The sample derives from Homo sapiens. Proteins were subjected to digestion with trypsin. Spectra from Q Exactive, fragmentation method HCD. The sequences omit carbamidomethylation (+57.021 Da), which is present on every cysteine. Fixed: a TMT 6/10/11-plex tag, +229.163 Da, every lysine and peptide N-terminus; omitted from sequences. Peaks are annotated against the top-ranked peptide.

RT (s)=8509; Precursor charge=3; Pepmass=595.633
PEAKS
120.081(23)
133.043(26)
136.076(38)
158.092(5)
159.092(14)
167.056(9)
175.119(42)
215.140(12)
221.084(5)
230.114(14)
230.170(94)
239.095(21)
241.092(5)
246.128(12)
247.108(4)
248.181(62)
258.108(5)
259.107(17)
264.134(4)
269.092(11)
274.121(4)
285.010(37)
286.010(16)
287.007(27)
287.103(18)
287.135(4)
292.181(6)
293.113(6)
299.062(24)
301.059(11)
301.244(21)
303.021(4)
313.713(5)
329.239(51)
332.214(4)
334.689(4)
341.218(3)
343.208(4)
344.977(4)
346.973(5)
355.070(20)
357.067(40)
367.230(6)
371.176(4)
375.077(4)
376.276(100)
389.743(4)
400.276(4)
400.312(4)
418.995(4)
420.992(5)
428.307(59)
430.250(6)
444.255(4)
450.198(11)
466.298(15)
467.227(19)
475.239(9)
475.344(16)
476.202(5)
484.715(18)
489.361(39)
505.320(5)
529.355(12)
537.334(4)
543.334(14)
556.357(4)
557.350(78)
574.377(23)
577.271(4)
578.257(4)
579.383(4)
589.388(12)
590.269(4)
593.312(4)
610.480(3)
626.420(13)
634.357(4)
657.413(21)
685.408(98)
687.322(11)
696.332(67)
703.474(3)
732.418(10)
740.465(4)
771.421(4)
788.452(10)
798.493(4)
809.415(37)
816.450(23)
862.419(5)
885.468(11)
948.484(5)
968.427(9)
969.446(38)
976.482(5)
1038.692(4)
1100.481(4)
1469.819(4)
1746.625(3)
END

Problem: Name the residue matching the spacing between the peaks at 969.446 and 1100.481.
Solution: Gap of 131.035 observed, consistent with residue mass 131.040 for methionine (M).

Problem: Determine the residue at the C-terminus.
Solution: R, arginine.

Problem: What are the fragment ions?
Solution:
175.119,y_1
467.227,y_3
696.332,y_5
809.415,y_6
969.446,y_7
1100.481,y_8
329.239,b_1
428.307,b_2
557.350,b_3
685.408,b_4
816.450,b_5
976.482,b_6
158.092,y_1-NH3
287.135,y_2-NH3
450.198,y_3-NH3
577.271,y_4-H2O
578.257,y_4-NH3
301.244,a_1
400.312,a_2
529.355,a_3
657.413,a_4
788.452,a_5
948.484,a_6
133.043,imm C(cam)
136.076,imm Y
230.170,tag ion

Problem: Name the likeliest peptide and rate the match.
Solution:
1) VVEQMCITQYER 0.99